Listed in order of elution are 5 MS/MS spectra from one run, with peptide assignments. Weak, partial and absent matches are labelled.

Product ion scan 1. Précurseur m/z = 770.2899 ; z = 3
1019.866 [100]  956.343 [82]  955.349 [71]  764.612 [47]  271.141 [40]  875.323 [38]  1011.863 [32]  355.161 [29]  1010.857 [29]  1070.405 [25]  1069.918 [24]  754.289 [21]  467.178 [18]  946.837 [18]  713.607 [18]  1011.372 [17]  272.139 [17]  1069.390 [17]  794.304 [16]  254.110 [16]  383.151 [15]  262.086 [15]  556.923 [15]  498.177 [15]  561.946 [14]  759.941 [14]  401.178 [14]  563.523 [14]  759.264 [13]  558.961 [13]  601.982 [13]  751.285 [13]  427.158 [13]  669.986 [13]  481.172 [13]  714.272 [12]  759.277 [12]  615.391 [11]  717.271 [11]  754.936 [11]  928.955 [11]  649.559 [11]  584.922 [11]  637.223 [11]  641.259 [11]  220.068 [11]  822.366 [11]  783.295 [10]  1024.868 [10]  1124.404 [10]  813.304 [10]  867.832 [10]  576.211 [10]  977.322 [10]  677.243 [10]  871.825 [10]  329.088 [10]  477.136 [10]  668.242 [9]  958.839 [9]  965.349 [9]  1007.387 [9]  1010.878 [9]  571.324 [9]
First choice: GNVEC(+57.02)GEGHFC(+57.02)HDNQTC(+57.02)C(+57.02)K (confidence 75%)
Measured neutral mass: 2307.848 Da
Explained peaks:
1019.866 [100] [y16^2+]  956.343 [82] [none]  955.349 [71] [y15^2+]  764.612 [47] [precursor-NH3^3+]  271.141 [40] [b3]  875.323 [38] [y14^2+]  1011.863 [32] [none]  355.161 [29] [none]  1010.857 [29] [y16-H2O^2+]  1070.405 [25] [b10-NH3]  1069.918 [24] [none]  754.289 [21] [none]  467.178 [18] [y3]  946.837 [18] [y15-NH3^2+]  713.607 [18] [none]  1011.372 [17] [y16-NH3^2+]  272.139 [17] [none]  1069.390 [17] [y17^2+]  794.304 [16] [none]  254.110 [16] [b3-NH3]  383.151 [15] [b4-NH3]  262.086 [15] [none]  556.923 [15] [none]  498.177 [15] [none]  561.946 [14] [none]  759.941 [14] [none]  401.178 [14] [none]  563.523 [14] [none]  759.264 [13] [none]  558.961 [13] [none]  601.982 [13] [none]  751.285 [13] [y18^3+]  427.158 [13] [none]  669.986 [13] [none]  481.172 [13] [none]  714.272 [12] [none]  759.277 [12] [none]  615.391 [11] [none]  717.271 [11] [none]  754.936 [11] [none]  928.955 [11] [none]  649.559 [11] [none]  584.922 [11] [none]  637.223 [11] [none]  641.259 [11] [none]  220.068 [11] [none]  822.366 [11] [none]  783.295 [10] [none]  1024.868 [10] [none]  1124.404 [10] [none]  813.304 [10] [none]  867.832 [10] [none]  576.211 [10] [none]  977.322 [10] [none]  677.243 [10] [none]  871.825 [10] [none]  329.088 [10] [none]  477.136 [10] [none]  668.242 [9] [none]  958.839 [9] [none]  965.349 [9] [none]  1007.387 [9] [none]  1010.878 [9] [none]  571.324 [9] [none]

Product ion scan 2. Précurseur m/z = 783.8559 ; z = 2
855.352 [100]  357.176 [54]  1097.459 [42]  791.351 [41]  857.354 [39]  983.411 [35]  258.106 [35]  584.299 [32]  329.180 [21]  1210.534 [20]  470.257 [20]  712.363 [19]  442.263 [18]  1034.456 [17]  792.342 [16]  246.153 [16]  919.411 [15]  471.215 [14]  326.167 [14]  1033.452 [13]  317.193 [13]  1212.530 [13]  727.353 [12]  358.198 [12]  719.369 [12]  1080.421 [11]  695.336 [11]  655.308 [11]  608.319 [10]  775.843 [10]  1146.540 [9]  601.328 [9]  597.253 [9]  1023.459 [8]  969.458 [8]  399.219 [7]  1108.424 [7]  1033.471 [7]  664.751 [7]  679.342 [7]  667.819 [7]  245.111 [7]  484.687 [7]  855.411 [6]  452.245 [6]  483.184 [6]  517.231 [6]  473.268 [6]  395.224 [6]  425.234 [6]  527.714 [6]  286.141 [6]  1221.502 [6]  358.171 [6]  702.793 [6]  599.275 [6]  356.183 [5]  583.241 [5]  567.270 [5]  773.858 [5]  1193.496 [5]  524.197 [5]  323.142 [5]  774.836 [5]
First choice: AGEVINQPM(+31.99)M(+15.99)MAAR (confidence 35%); alternatively AGEVINQPM(+31.99)MM(+15.99)AAR (confidence 30%); alternatively AGEVINQPMM(+15.99)M(+31.99)AAR (confidence 20%)
The site of the modification is ambiguous.
Taxon: Mus musculus | Measured neutral mass: 1565.697 Da
Explained peaks for the first candidate:
855.352 [100] [y7]  357.176 [54] [b4]  1097.459 [42] [y9]  791.351 [41] [y7-CH4SO]  857.354 [39] [none]  983.411 [35] [y8]  258.106 [35] [b3]  584.299 [32] [b6]  329.180 [21] [a4]  1210.534 [20] [y10]  470.257 [20] [b5]  712.363 [19] [b7]  442.263 [18] [a5]  1034.456 [17] [none]  792.342 [16] [none]  246.153 [16] [y2]  919.411 [15] [y8-CH4SO]  471.215 [14] [none]  326.167 [14] [none]  1033.452 [13] [y9-CH4SO]  317.193 [13] [y3]  1212.530 [13] [none]  727.353 [12] [none]  358.198 [12] [none]  719.369 [12] [none]  1080.421 [11] [y9-NH3]  695.336 [11] [b7-NH3]  655.308 [11] [y11^2+]  608.319 [10] [none]  775.843 [10] [none]  1146.540 [9] [y10-CH4SO]  601.328 [9] [none]  597.253 [9] [y10-NH3^2+]  1023.459 [8] [none]  969.458 [8] [none]  399.219 [7] [none]  1108.424 [7] [none]  1033.471 [7] [none]  664.751 [7] [none]  679.342 [7] [none]  667.819 [7] [none]  245.111 [7] [none]  484.687 [7] [none]  855.411 [6] [none]  452.245 [6] [b5-H2O]  483.184 [6] [none]  517.231 [6] [none]  473.268 [6] [none]  395.224 [6] [none]  425.234 [6] [none]  527.714 [6] [none]  286.141 [6] [internal GEV]  1221.502 [6] [none]  358.171 [6] [none]  702.793 [6] [none]  599.275 [6] [none]  356.183 [5] [none]  583.241 [5] [none]  567.270 [5] [b6-NH3]  773.858 [5] [none]  1193.496 [5] [y10-NH3]  524.197 [5] [none]  323.142 [5] [none]  774.836 [5] [none]

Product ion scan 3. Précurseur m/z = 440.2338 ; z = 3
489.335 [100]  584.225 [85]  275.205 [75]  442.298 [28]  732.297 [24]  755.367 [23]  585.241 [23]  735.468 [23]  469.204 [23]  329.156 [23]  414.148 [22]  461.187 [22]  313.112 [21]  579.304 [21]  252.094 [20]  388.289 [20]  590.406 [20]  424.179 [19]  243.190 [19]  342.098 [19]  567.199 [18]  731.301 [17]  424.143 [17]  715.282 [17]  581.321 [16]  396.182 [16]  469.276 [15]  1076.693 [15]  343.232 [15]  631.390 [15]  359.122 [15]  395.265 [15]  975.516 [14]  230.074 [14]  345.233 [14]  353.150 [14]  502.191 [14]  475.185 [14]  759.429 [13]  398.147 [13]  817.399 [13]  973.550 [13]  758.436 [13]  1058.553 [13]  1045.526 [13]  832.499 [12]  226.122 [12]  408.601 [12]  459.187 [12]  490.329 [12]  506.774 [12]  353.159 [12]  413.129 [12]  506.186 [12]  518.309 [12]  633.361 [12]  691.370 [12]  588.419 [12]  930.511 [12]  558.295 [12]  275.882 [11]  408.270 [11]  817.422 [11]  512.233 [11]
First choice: TAAEND(-18.01)FVTLKK (confidence 55%); alternatively T(-18.01)AAENDFVTLKK (confidence 25%); alternatively TAAE(-18.01)NDFVTLKK (confidence 10%)
The site of the modification is ambiguous.
Taxon: Homo sapiens | Measured neutral mass: 1317.680 Da
Explained peaks for the first candidate:
489.335 [100] [y4]  584.225 [85] [b6]  275.205 [75] [y2]  442.298 [28] [internal VTLK]  732.297 [24] [none]  755.367 [23] [none]  585.241 [23] [none]  735.468 [23] [y6]  469.204 [23] [b5-H2O]  329.156 [23] [none]  414.148 [22] [none]  461.187 [22] [none]  313.112 [21] [none]  579.304 [21] [none]  252.094 [20] [none]  388.289 [20] [y3]  590.406 [20] [none]  424.179 [19] [none]  243.190 [19] [none]  342.098 [19] [none]  567.199 [18] [b6-NH3]  731.301 [17] [b7]  424.143 [17] [none]  715.282 [17] [none]  581.321 [16] [none]  396.182 [16] [none]  469.276 [15] [none]  1076.693 [15] [none]  343.232 [15] [internal TLK]  631.390 [15] [none]  359.122 [15] [none]  395.265 [15] [none]  975.516 [14] [none]  230.074 [14] [none]  345.233 [14] [none]  353.150 [14] [none]  502.191 [14] [none]  475.185 [14] [none]  759.429 [13] [none]  398.147 [13] [none]  817.399 [13] [none]  973.550 [13] [none]  758.436 [13] [none]  1058.553 [13] [y9-NH3]  1045.526 [13] [none]  832.499 [12] [y7]  226.122 [12] [b3-H2O]  408.601 [12] [none]  459.187 [12] [none]  490.329 [12] [none]  506.774 [12] [none]  353.159 [12] [none]  413.129 [12] [none]  506.186 [12] [none]  518.309 [12] [none]  633.361 [12] [none]  691.370 [12] [none]  588.419 [12] [none]  930.511 [12] [none]  558.295 [12] [none]  275.882 [11] [none]  408.270 [11] [none]  817.422 [11] [none]  512.233 [11] [none]

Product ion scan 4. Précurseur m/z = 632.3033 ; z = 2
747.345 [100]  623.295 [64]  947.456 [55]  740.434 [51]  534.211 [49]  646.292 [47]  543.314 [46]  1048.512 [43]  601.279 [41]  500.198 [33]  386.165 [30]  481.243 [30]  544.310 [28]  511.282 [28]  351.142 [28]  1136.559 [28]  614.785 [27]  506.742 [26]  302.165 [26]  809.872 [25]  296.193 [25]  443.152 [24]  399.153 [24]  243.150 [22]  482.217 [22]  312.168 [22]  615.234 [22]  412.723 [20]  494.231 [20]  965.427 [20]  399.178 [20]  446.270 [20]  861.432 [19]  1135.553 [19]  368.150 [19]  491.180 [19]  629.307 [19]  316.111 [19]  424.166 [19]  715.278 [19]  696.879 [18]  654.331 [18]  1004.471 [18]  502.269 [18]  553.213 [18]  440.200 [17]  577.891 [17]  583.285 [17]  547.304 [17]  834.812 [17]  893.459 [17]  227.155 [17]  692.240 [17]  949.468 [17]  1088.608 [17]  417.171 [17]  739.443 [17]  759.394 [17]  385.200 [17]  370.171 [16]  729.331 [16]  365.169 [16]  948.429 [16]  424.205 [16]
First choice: QSTSLTLT(-18.01)C(+57.02)DR (confidence 45%); alternatively QSTSLTLTC(+57.02)D(-18.01)R (confidence 40%)
The site of the modification is ambiguous.
Taxon: Mus musculus | Measured neutral mass: 1262.592 Da
Explained peaks for the first candidate:
747.345 [100] [y6]  623.295 [64] [precursor-H2O^2+]  947.456 [55] [y8]  740.434 [51] [none]  534.211 [49] [none]  646.292 [47] [y5]  543.314 [46] [none]  1048.512 [43] [y9]  601.279 [41] [b6-NH3]  500.198 [33] [none]  386.165 [30] [b4-H2O]  481.243 [30] [none]  544.310 [28] [none]  511.282 [28] [none]  351.142 [28] [none]  1136.559 [28] [none]  614.785 [27] [none]  506.742 [26] [none]  302.165 [26] [none]  809.872 [25] [none]  296.193 [25] [none]  443.152 [24] [none]  399.153 [24] [none]  243.150 [22] [none]  482.217 [22] [none]  312.168 [22] [none]  615.234 [22] [none]  412.723 [20] [none]  494.231 [20] [none]  965.427 [20] [none]  399.178 [20] [none]  446.270 [20] [none]  861.432 [19] [none]  1135.553 [19] [y10]  368.150 [19] [none]  491.180 [19] [none]  629.307 [19] [none]  316.111 [19] [none]  424.166 [19] [none]  715.278 [19] [none]  696.879 [18] [none]  654.331 [18] [none]  1004.471 [18] [none]  502.269 [18] [none]  553.213 [18] [none]  440.200 [17] [none]  577.891 [17] [none]  583.285 [17] [none]  547.304 [17] [none]  834.812 [17] [none]  893.459 [17] [none]  227.155 [17] [none]  692.240 [17] [none]  949.468 [17] [none]  1088.608 [17] [none]  417.171 [17] [none]  739.443 [17] [none]  759.394 [17] [none]  385.200 [17] [none]  370.171 [16] [none]  729.331 [16] [y6-H2O]  365.169 [16] [y6-H2O^2+]  948.429 [16] [none]  424.205 [16] [none]

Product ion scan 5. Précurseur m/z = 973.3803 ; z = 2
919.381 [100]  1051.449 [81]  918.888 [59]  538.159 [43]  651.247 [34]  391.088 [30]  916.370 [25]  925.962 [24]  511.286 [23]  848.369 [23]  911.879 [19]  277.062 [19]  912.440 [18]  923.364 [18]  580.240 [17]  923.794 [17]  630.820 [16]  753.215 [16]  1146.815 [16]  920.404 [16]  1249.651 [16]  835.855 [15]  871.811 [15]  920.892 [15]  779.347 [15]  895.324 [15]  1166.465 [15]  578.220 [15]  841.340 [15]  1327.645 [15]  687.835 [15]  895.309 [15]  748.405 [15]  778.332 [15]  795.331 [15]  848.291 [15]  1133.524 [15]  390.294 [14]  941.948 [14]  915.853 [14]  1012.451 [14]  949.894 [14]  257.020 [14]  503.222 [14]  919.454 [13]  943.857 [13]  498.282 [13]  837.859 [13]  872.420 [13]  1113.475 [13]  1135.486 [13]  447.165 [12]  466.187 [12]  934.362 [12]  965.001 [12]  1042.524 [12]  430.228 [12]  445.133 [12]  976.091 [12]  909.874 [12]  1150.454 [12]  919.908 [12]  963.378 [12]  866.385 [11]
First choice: DC(+57.02)DFLEDGEERN(+0.98)C(+57.02)TGK (confidence 85%)
Share of listed intensity explained: 26% | Taxon: Mus musculus | Measured neutral mass: 1944.746 Da
Explained peaks:
919.381 [100] [none]  1051.449 [81] [y9]  918.888 [59] [none]  538.159 [43] [b4]  651.247 [34] [b5]  391.088 [30] [b3]  916.370 [25] [none]  925.962 [24] [none]  511.286 [23] [none]  848.369 [23] [y7-NH3]  911.879 [19] [none]  277.062 [19] [none]  912.440 [18] [none]  923.364 [18] [none]  580.240 [17] [y5]  923.794 [17] [none]  630.820 [16] [none]  753.215 [16] [none]  1146.815 [16] [none]  920.404 [16] [none]  1249.651 [16] [none]  835.855 [15] [y14^2+]  871.811 [15] [b14^2+]  920.892 [15] [none]  779.347 [15] [none]  895.324 [15] [none]  1166.465 [15] [y10]  578.220 [15] [none]  841.340 [15] [none]  1327.645 [15] [none]  687.835 [15] [none]  895.309 [15] [b7]  748.405 [15] [none]  778.332 [15] [y13^2+]  795.331 [15] [none]  848.291 [15] [none]  1133.524 [15] [none]  390.294 [14] [none]  941.948 [14] [none]  915.853 [14] [y15^2+]  1012.451 [14] [none]  949.894 [14] [none]  257.020 [14] [none]  503.222 [14] [none]  919.454 [13] [none]  943.857 [13] [none]  498.282 [13] [none]  837.859 [13] [none]  872.420 [13] [none]  1113.475 [13] [none]  1135.486 [13] [none]  447.165 [12] [none]  466.187 [12] [none]  934.362 [12] [none]  965.001 [12] [none]  1042.524 [12] [none]  430.228 [12] [none]  445.133 [12] [none]  976.091 [12] [none]  909.874 [12] [none]  1150.454 [12] [none]  919.908 [12] [none]  963.378 [12] [none]  866.385 [11] [none]

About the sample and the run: The biological material was derived from Mus musculus. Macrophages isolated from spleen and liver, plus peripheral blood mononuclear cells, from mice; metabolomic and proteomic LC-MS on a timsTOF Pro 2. Conditions of this sample: material: spleen macrophages; health: beta-thalassemia; genotype: Hbbth3/+ (heterozygous beta1/beta2 globin deletion). Proteins were proteolysed with trypsin. For these measurements the instrument was timsTOF Pro 2.